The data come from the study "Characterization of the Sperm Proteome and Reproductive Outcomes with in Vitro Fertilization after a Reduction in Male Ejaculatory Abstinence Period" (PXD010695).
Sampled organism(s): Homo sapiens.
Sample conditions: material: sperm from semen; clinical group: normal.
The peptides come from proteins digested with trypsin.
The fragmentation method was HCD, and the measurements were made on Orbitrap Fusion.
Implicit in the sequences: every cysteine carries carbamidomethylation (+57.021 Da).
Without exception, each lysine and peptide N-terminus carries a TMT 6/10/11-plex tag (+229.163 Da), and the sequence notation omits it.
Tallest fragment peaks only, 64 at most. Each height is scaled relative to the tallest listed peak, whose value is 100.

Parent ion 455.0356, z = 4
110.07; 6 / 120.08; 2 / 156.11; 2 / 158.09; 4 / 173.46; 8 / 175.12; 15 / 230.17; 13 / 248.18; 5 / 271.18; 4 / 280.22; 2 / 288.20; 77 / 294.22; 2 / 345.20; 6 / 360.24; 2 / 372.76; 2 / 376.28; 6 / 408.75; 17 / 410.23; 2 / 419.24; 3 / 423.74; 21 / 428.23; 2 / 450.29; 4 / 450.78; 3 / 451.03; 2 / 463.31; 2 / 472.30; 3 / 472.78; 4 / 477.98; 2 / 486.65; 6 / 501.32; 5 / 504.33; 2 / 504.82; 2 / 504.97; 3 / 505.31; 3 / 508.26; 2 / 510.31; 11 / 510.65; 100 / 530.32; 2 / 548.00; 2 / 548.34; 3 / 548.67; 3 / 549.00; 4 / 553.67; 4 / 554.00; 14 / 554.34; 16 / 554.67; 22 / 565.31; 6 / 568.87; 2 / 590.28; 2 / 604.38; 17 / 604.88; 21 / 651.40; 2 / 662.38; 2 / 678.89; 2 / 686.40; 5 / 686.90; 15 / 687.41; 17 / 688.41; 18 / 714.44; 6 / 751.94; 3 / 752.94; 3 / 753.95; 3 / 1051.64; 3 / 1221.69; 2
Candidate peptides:
#1 KNDQIKDLR [99%]
Precursor mass error: -0.3 ppm
Share of listed intensity explained: 47%
Bond coverage: 6 of 8
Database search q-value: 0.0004
Protein: Leucine zipper transcription factor-like protein 1 (LZTFL1, Q9NQ48)
Protein's organism: Homo sapiens
Stretches of unproven order: N2-D3, I5-K6
Ions assigned: 175.12 [y1], 288.20 [y2], 501.32 [y6(2+)], 294.22 [b1(2+)], 408.75 [b3(2+)], 472.78 [b4(2+)], 472.30 [b6(3+)], 510.65 [b7(3+)], 548.34 [b8(3+)], 158.09 [y1-17], 271.18 [y2-17], 450.78 [parent-17(4+)], 714.44 [int DQIK], 230.17 [intact tag], 451.03 [parent-17(4+) M+1], 548.67 [b8(3+) M+1]